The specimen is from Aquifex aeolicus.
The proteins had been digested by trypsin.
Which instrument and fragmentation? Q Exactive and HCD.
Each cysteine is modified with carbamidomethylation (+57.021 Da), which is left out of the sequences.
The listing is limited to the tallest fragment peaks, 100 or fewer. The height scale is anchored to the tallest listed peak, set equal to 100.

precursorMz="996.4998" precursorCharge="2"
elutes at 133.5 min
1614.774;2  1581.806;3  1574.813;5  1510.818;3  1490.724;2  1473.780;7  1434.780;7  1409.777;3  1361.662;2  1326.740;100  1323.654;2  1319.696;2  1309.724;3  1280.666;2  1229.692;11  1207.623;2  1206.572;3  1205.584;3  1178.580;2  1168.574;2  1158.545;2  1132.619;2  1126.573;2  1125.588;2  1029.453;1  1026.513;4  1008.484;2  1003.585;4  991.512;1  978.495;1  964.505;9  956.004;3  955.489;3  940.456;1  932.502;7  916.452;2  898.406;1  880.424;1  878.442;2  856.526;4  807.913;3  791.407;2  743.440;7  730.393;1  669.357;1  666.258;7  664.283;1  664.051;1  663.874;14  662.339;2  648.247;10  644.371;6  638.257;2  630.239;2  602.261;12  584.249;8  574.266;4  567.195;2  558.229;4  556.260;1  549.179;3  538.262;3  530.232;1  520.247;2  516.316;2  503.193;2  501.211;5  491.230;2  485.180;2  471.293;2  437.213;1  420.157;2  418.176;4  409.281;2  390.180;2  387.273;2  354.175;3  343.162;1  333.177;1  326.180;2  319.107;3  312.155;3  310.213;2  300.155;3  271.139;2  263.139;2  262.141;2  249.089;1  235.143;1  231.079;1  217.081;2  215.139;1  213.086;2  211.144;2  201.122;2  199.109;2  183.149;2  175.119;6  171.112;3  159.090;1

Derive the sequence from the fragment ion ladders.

Neutral mass 1990.985 Da (precursor m/z 996.4998, 2+).

y series, read from the C-terminus, beginning at water plus a proton (19.018):
y1 175.119: +156.101 = R
y3 387.273: +212.154 = a gap consistent with L/I + V
y4 516.316: +129.043 = E
y5 644.371: +128.055 = Q
y6 743.440: +99.069 = V
y7 856.526: +113.086 = L/I
y8 1003.585: +147.059 = F
y9 1132.619: +129.034 = E
y11 1326.740: +194.121 = a gap consistent with P + P
y12 1473.780: +147.040 = M(+15.99)
y13 1574.813: +101.033 = T
Last y ion to MH+: 417.18 = a gap, left open

Reading the b ions from the N-terminus, with a proton (1.007) as the start:
b 271.139: +270.132 = a gap consistent with N + R
b 418.176: +147.037 = M(+15.99)
b 666.258: +248.082 = a gap consistent with M(+15.99) + T

Combined: <270.132>M(+15.99)TM(+15.99)<194.121>EFLVQE<212.154>R. These steps give only the mass of each gap. L stands for leucine or isoleucine, which have the same mass.

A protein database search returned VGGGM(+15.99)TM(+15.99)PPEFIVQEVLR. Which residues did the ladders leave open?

270.132 = VGGG (calculated 270.133)
194.121 = PP (calculated 194.106)
212.154 = VL (calculated 212.152)
Peptide mass: 1990.986 Da (calculated).

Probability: 99%
Assignments: 175.119 [y1], 387.273 [y3], 516.316 [y4], 644.371 [y5], 743.440 [y6], 856.526 [y7], 1003.585 [y8], 1132.619 [y9], 1229.692 [y10], 1326.740 [y11], 663.874 [y11++], 1473.780 [y12], 1574.813 [y13], 271.139 [b4], 418.176 [b5], 666.258 [b7], 1309.724 [y11-NH3], 1409.777 [y12-CH4SO], 1510.818 [y13-CH4SO], 354.175 [b5-CH4SO], 501.211 [b6-H2O], 602.261 [b7-CH4SO], 648.247 [b7-H2O], 390.180 [a5], 964.505 [parent-CH4SO++], 231.079 [int M(+15.99)T-H2O], 249.089 [int M(+15.99)T], 319.107 [int GGGM(+15.99)]